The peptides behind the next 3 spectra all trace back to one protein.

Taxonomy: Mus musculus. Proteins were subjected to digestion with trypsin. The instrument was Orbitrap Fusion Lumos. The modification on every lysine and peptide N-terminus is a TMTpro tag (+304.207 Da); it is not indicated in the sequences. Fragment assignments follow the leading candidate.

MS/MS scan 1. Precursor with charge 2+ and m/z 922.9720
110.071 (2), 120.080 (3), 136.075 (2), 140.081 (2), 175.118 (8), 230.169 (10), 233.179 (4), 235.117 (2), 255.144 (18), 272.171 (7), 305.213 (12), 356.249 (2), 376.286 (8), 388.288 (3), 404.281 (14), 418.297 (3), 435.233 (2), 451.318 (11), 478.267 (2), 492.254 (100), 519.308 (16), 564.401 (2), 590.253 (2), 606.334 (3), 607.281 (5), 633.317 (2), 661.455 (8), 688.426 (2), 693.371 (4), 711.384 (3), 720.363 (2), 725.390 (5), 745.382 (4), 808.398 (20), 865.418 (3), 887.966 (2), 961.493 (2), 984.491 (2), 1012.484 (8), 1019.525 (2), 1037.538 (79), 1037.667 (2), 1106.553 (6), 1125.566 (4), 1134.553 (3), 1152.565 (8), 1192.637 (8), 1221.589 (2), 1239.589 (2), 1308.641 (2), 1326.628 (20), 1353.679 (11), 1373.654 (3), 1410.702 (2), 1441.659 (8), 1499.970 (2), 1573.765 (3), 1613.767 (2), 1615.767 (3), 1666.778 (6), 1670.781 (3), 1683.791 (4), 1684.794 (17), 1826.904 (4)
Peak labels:
492.254	y4
1037.538	y9
808.398	b5
1326.628	y12
255.144	y2-17
519.308	b2
404.281	b1
305.213	cleaved tag
1353.679	b10
376.286	a1
1152.565	y10
1012.484	b7
175.118	y1
1441.659	y13
272.171	y2
607.281	y5
1125.566	b8
693.371	b4
606.334	b3
1134.553	y10-18
865.418	b6
1573.765	b12
120.080	F immonium
590.253	y5-17
984.491	a7
136.075	Y immonium
435.233	y3
720.363	y6
1239.589	y11
1221.589	y11-18
1410.702	b11
1019.525	y9-18
Likeliest peptide: VDSSN(+0.98)GFLIDGYPR
Probability correct: 0.99
Could also be: none

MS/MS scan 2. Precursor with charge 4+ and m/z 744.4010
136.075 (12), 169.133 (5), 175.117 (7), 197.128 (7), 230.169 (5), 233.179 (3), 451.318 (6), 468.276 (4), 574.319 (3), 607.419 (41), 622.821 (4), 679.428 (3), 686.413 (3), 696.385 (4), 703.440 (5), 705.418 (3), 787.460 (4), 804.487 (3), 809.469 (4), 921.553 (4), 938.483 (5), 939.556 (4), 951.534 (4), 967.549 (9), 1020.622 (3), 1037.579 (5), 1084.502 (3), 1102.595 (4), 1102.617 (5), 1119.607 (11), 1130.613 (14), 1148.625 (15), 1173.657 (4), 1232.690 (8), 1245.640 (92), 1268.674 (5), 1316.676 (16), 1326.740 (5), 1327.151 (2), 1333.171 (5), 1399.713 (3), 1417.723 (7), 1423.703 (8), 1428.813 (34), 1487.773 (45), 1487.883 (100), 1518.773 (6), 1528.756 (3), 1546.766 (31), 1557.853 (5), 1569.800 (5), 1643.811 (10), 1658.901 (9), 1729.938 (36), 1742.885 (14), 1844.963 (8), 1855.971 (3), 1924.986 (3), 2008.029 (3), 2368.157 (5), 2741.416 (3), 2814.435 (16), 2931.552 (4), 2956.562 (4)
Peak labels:
1245.640	b7
607.419	y2
1729.938	y12
1428.813	y9
1546.766	b10
1316.676	b8
1130.613	b6
1742.885	b12
136.075	Y immonium
1119.607	y6
1643.811	b11
967.549	b5
1658.901	y11
1232.690	y7
1844.963	y13
1417.723	b9
197.128	PV internal
175.117	y1
1518.773	a10
2368.157	b17
1102.617	a6
703.440	b3
169.133	PV-28 internal
1557.853	y10
787.460	b4-17
939.556	a5
2008.029	y14
1399.713	b9-18
804.487	b4
1528.756	b10-18
686.413	b3-17
705.418	y3-17
1855.971	b13
1924.986	b14-18
Likeliest peptide: RLETYYN(+0.98)ATEPVISFYDKR
Probability correct: 0.99
Could also be: none

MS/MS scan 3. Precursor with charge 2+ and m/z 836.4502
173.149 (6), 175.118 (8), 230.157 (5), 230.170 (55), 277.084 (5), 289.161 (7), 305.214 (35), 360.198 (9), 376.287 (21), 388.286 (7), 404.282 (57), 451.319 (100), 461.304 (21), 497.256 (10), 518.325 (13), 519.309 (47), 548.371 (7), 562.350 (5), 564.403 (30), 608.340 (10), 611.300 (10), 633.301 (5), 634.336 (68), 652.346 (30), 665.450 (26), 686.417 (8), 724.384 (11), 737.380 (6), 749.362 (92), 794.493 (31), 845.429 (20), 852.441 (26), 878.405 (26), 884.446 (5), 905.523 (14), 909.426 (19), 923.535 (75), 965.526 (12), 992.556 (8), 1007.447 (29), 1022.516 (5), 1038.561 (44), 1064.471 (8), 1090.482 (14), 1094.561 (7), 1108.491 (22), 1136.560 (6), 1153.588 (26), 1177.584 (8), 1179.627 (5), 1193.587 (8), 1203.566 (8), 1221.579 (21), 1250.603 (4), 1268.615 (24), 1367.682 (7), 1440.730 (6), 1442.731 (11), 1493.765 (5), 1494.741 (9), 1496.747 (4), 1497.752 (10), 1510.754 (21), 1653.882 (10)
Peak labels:
451.319	y1
749.362	b4
923.535	y5
634.336	b3
404.282	b1
519.309	b2
1038.561	y6
305.214	cleaved tag
794.493	y4
564.403	y2
1007.447	b6
665.450	y3
878.405	b5
1153.588	y7
1268.615	y8
1108.491	b7
1221.579	b8
376.287	a1
905.523	y5-18
1090.482	b7-18
1193.587	a8
1203.566	b8-18
1136.560	y7-17
1250.603	y8-18
Likeliest peptide: VDDN(+0.98)EETIK
Probability correct: 0.99
Could also be: none

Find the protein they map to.
Adenylate kinase isoenzyme 1 (Ak1, Q9R0Y5).

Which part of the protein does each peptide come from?
VDSSNGFLIDGYPR (84-97), VDDNEETIK (139-147), RLETYYNATEPVISFYDKR (149-167).

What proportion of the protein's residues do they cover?
The peptides include 42 of the 194 residues of the protein (22%).